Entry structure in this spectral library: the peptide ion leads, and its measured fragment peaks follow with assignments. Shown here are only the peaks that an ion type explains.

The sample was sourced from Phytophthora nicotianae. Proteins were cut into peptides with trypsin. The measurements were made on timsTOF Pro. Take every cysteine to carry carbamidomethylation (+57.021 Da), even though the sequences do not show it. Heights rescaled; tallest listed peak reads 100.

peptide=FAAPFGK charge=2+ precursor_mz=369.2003
[219.112, 9] [b2]
[316.166, 3] [int(APF)]
[351.203, 13] [y3]
[448.256, 100] [y4]
[519.296, 78] [y5]
[590.329, 78] [y6]
Conf.: 0.95

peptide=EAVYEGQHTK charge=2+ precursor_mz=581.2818
[300.160, 4] [b3]
[423.191, 1] [y7-NH3 2+]
[445.210, 3] [b4-H2O]
[463.217, 1] [b4]
[478.198, 2] [int(YEGQ)]
[508.251, 2] [y9-NH3 2+]
[552.296, 3] [y5-H2O]
[570.303, 23] [y5]
[681.333, 12] [y6-H2O]
[699.345, 47] [y6]
[844.398, 2] [y7-H2O]
[845.392, 4] [y7-NH3]
[862.411, 100] [y7]
[961.481, 44] [y8]
[1015.463, 3] [b9]
[1032.517, 3] [y9]
[1161.564, 81] [parent]
Conf.: 0.99

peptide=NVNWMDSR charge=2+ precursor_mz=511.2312
[377.180, 6] [y3]
[491.193, 1] [y4-NH3]
[508.221, 10] [y4]
[514.243, 3] [b4]
[694.300, 35] [y5]
[743.284, 3] [b6-NH3]
[791.320, 13] [y6-NH3]
[808.345, 100] [y6]
[890.385, 2] [y7-NH3]
[907.411, 4] [y7]
Conf.: 0.99